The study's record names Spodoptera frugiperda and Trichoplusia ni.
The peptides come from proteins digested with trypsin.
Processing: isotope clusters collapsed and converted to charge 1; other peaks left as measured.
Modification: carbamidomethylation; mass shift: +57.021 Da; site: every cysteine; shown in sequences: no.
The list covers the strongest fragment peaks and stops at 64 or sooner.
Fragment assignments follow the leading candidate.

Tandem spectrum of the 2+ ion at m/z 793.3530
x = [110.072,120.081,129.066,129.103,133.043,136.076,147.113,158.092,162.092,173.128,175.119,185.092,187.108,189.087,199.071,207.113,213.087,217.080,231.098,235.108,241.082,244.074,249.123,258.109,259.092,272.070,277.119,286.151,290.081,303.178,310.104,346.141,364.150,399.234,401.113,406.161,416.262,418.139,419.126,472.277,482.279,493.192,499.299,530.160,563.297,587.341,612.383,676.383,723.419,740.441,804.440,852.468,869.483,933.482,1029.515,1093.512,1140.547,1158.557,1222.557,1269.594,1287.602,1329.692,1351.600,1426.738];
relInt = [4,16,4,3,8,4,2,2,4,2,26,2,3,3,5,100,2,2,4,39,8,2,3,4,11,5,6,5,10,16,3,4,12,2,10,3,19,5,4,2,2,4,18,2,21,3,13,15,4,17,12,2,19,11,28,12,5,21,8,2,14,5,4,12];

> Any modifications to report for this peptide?
Yes, it has oxidation on M9.

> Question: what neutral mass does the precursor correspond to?
1584.691 Da, found by subtracting 1.00728 from the m/z and multiplying the difference by 2.

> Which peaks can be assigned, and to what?
175.119,y(1) +R
303.178,y(2) +Q
416.262,y(3) +L
563.297,y(4) +M[Oxidation]
676.383,y(5) +I
804.440,y(6) +Q
933.482,y(7) +E
1093.512,y(8) +C
1222.557,y(9) +E
1351.600,y(10) +E
235.108,b(2) +SF
364.150,b(3) +E
493.192,b(4) +E
158.092,y(1)-NH3
286.151,y(2)-NH3
399.234,y(3)-NH3
499.299,y(4)-CH4SO
612.383,y(5)-CH4SO
740.441,y(6)-CH4SO
869.483,y(7)-CH4SO
1029.515,y(8)-CH4SO
1158.557,y(9)-CH4SO
1287.602,y(10)-CH4SO
346.141,b(3)-H2O
207.113,a(2)
231.098,internal EE-CO
241.082,internal EE-H2O
249.123,internal FE-CO
258.109,internal EQ
259.092,internal EE
272.070,internal EC-H2O
277.119,internal FE
290.081,internal EC
401.113,internal EEC-H2O
406.161,internal FEE
418.139,internal CEQ
419.126,internal EEC
120.081,imm(F)
133.043,imm(C(cam))

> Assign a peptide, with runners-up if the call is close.
SFEECEQIM[Oxidation]LQR
Certainty: 99%

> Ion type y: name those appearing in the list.
y1, y2, y3, y4, y5, y6, y7, y8, y9 and y10.

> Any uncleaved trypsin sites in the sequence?
None.